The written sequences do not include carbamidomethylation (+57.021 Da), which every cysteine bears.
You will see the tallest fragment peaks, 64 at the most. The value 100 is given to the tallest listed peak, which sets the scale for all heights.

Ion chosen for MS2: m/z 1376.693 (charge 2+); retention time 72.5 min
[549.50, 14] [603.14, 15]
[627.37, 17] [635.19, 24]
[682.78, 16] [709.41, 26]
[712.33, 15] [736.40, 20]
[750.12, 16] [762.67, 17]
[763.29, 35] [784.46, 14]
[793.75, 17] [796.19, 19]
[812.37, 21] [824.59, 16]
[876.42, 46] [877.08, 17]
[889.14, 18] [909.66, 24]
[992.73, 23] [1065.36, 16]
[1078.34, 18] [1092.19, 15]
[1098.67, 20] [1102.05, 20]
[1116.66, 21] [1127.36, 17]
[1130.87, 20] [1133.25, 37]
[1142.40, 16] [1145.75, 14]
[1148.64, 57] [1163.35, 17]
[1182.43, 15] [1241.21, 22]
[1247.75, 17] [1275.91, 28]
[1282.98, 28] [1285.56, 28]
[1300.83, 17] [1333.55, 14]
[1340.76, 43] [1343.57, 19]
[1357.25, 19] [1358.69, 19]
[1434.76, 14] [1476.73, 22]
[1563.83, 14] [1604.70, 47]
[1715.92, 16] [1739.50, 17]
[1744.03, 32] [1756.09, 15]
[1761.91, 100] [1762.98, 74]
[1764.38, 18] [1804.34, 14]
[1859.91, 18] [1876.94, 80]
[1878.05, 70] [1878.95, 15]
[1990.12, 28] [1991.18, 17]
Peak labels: 635.19: b(5), 763.29: b(7), 876.42: b(8), 1133.25: y(22)^2, 1148.64: y(10), 1247.75: y(11), 1275.91: y(24)^2, 1333.55: b(13), 1434.76: b(14), 1476.73: y(14), 1563.83: y(15), 1604.70: b(16), 1761.91: y(17), 1762.98: y(17) M+1, 1859.91: y(18)-NH3, 1876.94: y(18), 1878.05: y(18) M+1, 1990.12: y(19), 1991.18: y(19) M+1
ID: DSWVFGAIDPTSGTAVLQEIVQSFGK - 0.99
Formula: C125H190N30O40 | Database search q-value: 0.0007 | Order not fixed by the main ion series: D1-S2, W3-V4, G6-A7, P10-T11, L17-K26

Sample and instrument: Species sampled: Equus caballus. Cleaved with trypsin. These spectra were measured on Orbitrap Fusion. Fragment m/z values are accurate only to about 0.5.